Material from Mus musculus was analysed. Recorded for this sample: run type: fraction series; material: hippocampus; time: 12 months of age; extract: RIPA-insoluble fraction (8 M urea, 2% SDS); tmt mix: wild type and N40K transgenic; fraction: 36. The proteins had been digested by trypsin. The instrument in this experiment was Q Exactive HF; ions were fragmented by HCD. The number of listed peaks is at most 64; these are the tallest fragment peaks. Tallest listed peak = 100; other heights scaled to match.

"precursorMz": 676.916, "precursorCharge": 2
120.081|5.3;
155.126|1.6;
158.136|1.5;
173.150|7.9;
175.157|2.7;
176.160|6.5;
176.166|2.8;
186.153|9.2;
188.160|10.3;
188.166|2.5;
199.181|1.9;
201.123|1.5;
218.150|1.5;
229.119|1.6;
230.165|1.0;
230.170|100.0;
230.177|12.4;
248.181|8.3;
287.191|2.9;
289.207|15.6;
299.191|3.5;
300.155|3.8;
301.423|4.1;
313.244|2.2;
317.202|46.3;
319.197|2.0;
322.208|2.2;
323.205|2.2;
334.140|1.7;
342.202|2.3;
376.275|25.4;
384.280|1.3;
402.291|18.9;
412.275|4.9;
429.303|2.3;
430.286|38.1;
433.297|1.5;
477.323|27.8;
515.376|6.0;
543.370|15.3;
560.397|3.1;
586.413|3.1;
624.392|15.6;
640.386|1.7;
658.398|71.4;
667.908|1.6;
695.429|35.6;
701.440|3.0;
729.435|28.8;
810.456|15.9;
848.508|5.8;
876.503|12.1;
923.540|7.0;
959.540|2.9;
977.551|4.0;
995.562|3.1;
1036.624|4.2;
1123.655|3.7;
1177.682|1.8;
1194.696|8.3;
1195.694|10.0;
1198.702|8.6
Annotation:
120.08 Imm-F
201.12 int(LN(+0.98)-CO)
229.12 int(LN(+0.98))
230.17 intact tag
289.21 a1
300.16 int(LN(+0.98)A)
317.20 b1
334.14 int(N(+0.98)AF)
342.20 int(LLN(+0.98))
376.28 y1
402.29 a2
412.28 b2-H2O
430.29 b2
477.32 y2
515.38 a3
543.37 b3
624.39 y3
640.39 b4-H2O
658.40 b4
667.91 precursor-H2O^2
695.43 y4
701.44 a5
729.44 b5
810.46 y5
848.51 a6
876.50 b6
923.54 y6
959.54 b7-H2O
977.55 b7
1036.62 y7
Proposed sequence: (+229.16)-SLLN(+0.98)AFTK(+229.16) (99%)
Mods: a TMT 6/10/11-plex tag on the N-terminus, deamidation on N4 and a TMT 6/10/11-plex tag on K8 | Formula: C57[13C]8H107N11[15N]2O17 | Calculated mass: 1351.8117 Da | Share of listed intensity explained: 79% | Bonds covered: 7 of 7 | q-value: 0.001 | Protein match: SH3 and multiple ankyrin repeat domains protein 2 (Shank2, Q80Z38) | Position in protein: 3-10 | Observed mass: 1351.817 Da | Residues the ladder does not order: none